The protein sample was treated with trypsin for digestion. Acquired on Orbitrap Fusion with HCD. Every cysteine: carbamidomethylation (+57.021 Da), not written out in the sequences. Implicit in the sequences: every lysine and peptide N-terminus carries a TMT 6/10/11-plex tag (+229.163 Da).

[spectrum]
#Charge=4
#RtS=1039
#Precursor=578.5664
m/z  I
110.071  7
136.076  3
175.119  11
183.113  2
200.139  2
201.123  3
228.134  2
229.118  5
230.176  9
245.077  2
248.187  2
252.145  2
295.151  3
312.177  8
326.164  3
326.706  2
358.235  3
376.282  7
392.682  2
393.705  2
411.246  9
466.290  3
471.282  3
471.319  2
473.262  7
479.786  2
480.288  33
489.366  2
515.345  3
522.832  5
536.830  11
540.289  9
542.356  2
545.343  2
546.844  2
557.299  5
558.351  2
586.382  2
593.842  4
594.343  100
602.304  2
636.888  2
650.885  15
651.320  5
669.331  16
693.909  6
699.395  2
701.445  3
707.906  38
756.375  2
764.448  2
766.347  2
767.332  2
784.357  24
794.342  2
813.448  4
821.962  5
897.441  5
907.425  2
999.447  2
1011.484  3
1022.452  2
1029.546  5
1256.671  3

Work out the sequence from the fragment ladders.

The precursor at m/z 578.5664, charge 4+, has a neutral mass of 2310.236 Da.

In the y series, reading runs from the C-terminus and begins at water plus a proton (19.018):
y1 175.119: +156.101 = R
y2 312.177: +137.058 = H
y3 411.246: +99.069 = V
y4 540.289: +129.043 = E
y5 669.331: +129.042 = E
y6 784.357: +115.026 = D
y7 897.441: +113.084 = L/I
y8 1011.484: +114.043 = N
The last y ion falls 1299.76 short of MH+, which corresponds to a gap of unknown composition

From a start of one proton (1.007), the b ions read from the N-terminal end:
b1 358.235: +357.228 = Q with the terminal +229.16
b2 473.262: +115.027 = D
b3 602.304: +129.042 = E

b 602.304 plus y 1011.484 differs from the neutral mass plus two protons by 698.46 = a gap of unknown composition

These steps get as far as QDE<698.46>NLDEEVHR, leaving the gaps open. Read L as L or I.

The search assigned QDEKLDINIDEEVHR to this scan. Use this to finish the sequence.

The gap of 698.46 is K[+229.1629]LDI, calculated 698.453.
The peptide's calculated mass is 2310.222 Da.

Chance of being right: 0.99
Peak assignments:
594.343,b6(2+)
707.906,b8(2+)
480.288,b4(2+)
784.357,y6
669.331,y5
650.885,b7(2+)
536.830,b5(2+)
175.119,y1
540.289,y4
411.246,y3
312.177,y2
473.262,b2
110.071,imm. H
821.962,b10(2+)
897.441,y7
651.320,y5-H2O
229.118,int(LD)
813.448,b10-NH3(2+)
471.282,b4-H2O(2+)
201.123,int(LD-CO)
326.164,y5-H2O(2+)
1011.484,y8
358.235,b1
295.151,y2-NH3
200.139,int(IN-CO)
766.347,y6-H2O
586.382,int(KLD)
699.395,b8-NH3(2+)
767.332,y6-NH3
245.077,int(DE)
602.304,b3
228.134,int(IN)
392.682,y6(2+)
764.448,b9(2+)